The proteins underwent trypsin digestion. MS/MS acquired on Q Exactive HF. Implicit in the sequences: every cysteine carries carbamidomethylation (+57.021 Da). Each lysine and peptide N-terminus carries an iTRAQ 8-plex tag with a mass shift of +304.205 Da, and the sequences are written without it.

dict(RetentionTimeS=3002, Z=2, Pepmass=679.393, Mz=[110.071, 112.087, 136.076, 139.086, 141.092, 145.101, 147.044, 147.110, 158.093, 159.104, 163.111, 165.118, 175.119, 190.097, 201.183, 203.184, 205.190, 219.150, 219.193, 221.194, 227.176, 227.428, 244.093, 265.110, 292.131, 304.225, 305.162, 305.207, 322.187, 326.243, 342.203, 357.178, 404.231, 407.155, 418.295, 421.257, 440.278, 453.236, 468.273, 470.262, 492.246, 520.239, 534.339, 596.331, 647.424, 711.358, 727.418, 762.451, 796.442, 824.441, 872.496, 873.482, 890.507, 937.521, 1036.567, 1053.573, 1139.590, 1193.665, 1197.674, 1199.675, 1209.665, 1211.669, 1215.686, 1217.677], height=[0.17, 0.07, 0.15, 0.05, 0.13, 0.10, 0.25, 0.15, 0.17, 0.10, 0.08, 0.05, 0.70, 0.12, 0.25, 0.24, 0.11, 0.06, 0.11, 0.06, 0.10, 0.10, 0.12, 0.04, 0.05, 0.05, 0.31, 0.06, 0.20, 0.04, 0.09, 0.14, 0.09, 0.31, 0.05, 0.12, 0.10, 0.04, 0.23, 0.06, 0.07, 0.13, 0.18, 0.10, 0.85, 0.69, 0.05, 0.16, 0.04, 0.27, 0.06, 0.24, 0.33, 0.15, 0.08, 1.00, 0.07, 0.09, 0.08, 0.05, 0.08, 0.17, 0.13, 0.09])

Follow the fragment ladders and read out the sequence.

Since the precursor at m/z 679.393 has charge 2+, its neutral mass is 1356.771 Da.

The y-ion series, read from the C-terminus, with a start of 19.018 (water plus a proton):
y1 175.119: +156.101 = R
y2 322.187: +147.068 = F
y3 421.257: +99.070 = V
y4 534.339: +113.082 = L/I
y5 647.424: +113.085 = L/I
y6 762.451: +115.027 = D
y7 890.507: +128.056 = Q
Last y ion to MH+: 467.27 = Y with the terminal +304.21

With a proton (1.007) as the starting point, the b ladder from the N-terminus reads:
b1 468.273: +467.266 = Y with the terminal +304.21
b2 596.331: +128.058 = Q
b3 711.358: +115.027 = D
b4 824.441: +113.083 = L/I
b5 937.521: +113.080 = L/I
MH+ less water exceeds the last b ion by 402.25, corresponding to a gap (residues unknown)

The matched peptide is YQDILVFR, calculated mass 1356.771 Da. The steps do not tell L from I, so the letters chosen there are not shown by the ladders.

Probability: 0.99
Peaks accounted for:
| m/z | ion |
|---|---|
| 112.087 | immonium R-NH3 |
| 136.076 | immonium Y |
| 158.093 | y1-NH3 |
| 175.119 | y1 |
| 227.176 | internal IL |
| 244.093 | internal QD |
| 305.162 | y2-NH3 |
| 322.187 | y2 |
| 326.243 | internal ILV |
| 342.203 | internal DIL |
| 357.178 | internal QDI |
| 404.231 | y3-NH3 |
| 421.257 | y3 |
| 440.278 | a1 |
| 468.273 | b1 |
| 470.262 | internal QDIL |
| 534.339 | y4 |
| 596.331 | b2 |
| 647.424 | y5 |
| 711.358 | b3 |
| 762.451 | y6 |
| 824.441 | b4 |
| 872.496 | y7-H2O |
| 873.482 | y7-NH3 |
| 890.507 | y7 |
| 937.521 | b5 |